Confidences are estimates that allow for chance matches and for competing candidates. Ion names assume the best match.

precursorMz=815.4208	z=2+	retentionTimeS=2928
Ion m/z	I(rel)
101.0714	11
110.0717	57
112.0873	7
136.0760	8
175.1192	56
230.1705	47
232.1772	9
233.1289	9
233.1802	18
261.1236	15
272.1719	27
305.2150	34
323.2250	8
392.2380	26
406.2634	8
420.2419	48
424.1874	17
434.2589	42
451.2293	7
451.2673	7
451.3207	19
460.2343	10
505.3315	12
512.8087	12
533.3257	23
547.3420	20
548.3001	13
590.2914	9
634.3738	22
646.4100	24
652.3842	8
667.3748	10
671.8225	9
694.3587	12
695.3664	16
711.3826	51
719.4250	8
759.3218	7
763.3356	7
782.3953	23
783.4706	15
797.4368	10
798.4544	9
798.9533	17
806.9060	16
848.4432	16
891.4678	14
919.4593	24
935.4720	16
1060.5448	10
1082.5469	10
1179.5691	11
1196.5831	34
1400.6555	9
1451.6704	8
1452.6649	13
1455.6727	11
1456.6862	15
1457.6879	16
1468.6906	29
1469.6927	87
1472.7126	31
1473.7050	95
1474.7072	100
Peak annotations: 110.07 (imm. H), 175.12 (y1), 711.38 (y5), 434.26 (b1), 305.22 (cleaved tag), 1196.58 (y9), 919.46 (b5), 782.40 (b4), 424.19 (internal PYY), 848.44 (y6), 695.37 (b3), 806.91 (precursor-NH3++), 935.47 (y7), 891.47 (a5), 548.30 (b2), 694.36 (y5-NH3), 1179.57 (b7), 667.37 (a3), 1082.55 (y8), 460.23 (b5++), 671.82 (b8++), 590.29 (b7++), 406.26 (a1), 136.08 (imm. Y), 451.27 (y3), 451.23 (b5-H2O++), 112.09 (imm. R-NH3)
Peptide matches:
  [+304.2071]-ENFSHPYYLR 0.99
Share of listed intensity explained: 38%
Cleavages seen: 8 of 9
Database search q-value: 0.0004
From protein: Unconventional myosin-XVB (MYO15B, Q96JP2)
Position in protein: 2315-2324
Species: Homo sapiens
Measured neutral mass: 1628.827 Da

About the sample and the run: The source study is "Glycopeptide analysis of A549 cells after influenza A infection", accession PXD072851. Conditions of this sample: organism: Homo sapiens; influenza A virus; strain: A549; material: cells; fraction: F13. For digestion, trypsin was used. Precursors were fragmented using HCD.